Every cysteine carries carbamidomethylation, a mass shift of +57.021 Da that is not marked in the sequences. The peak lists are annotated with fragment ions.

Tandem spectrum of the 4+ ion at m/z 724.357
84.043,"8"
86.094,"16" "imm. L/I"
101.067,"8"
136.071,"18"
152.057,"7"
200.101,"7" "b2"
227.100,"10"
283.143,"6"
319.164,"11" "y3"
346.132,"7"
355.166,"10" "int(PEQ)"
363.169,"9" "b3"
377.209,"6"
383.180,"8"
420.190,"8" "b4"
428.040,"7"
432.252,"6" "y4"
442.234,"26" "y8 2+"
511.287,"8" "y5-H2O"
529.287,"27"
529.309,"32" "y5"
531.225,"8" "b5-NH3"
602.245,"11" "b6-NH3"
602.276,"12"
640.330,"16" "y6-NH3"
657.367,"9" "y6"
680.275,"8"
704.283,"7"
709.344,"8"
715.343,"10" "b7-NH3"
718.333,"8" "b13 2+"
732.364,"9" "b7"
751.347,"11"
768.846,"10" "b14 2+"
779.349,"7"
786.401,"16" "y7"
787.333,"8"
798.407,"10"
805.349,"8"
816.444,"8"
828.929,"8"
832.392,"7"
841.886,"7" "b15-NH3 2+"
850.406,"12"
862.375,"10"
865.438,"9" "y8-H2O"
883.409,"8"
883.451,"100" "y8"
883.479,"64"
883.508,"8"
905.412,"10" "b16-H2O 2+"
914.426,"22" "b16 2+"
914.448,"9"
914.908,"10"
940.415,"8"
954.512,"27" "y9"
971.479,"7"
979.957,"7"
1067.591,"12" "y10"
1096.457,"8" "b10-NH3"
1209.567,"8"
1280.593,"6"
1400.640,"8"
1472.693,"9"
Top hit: QAYGQALAM[+15.9949]YHGQTYQIAPEQPLGDK
Estimated confidence: 90%
Competing matches: none
Modifications: oxidation on M9 | Formula: C128H192N34O41S | Monoisotopic mass: 2893.3705 Da | Share of listed intensity explained: 52% | Cleavages seen: 14 of 25 | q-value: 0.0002 | Taxon: Escherichia coli | Neutral mass: 2893.399 Da

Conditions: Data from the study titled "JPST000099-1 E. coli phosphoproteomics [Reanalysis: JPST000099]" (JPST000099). Sample organism: Escherichia coli. Conditions of this sample: extract: phosphopeptide enrichment. Enzymatic digestion was performed using trypsin. Mass spectrometer used: TripleTOF 5600.